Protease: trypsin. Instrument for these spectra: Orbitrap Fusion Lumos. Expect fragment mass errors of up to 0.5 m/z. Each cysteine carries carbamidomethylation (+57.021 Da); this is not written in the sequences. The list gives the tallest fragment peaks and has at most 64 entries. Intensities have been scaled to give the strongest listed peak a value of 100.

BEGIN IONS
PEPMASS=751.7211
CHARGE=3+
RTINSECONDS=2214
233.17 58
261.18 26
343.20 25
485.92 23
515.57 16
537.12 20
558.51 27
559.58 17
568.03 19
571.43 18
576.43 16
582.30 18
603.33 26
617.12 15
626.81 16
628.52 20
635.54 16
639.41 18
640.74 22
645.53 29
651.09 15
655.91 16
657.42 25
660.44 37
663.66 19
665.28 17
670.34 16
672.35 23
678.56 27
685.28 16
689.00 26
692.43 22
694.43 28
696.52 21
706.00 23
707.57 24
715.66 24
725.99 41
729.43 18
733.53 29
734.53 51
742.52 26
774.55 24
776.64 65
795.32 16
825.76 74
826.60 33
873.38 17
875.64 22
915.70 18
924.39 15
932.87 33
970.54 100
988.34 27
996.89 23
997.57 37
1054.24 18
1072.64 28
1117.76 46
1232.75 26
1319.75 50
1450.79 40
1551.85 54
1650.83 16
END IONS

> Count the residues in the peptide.
Length: 19 residues.

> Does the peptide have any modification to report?
No, nothing to report.

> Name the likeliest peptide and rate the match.
FLENVVTMSDFPVEKIEQK (99%)

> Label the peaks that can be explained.
a2 (233.17), b2 (261.18), y8^2 (485.92), b5 (603.33), y10^2 (617.12), y5-NH3 (628.52), y5 (645.53), y11^2 (660.44), y17^3 (665.28), y12^2 (725.99), y6 (774.55), y13^2 (776.64), y14^2 (825.76), y15^2 (875.64), y16^2 (932.87), y8 (970.54), y17^2 (996.89), b18^2 (1054.24), y9 (1117.76), y10 (1232.75), y11 (1319.75), y12 (1450.79), y13 (1551.85), y14 (1650.83)

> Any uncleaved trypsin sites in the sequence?
missed=1; after K15.

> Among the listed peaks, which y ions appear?
y5, y6, y8, y9, y10, y11, y12, y13, y14, y15, y16 and y17.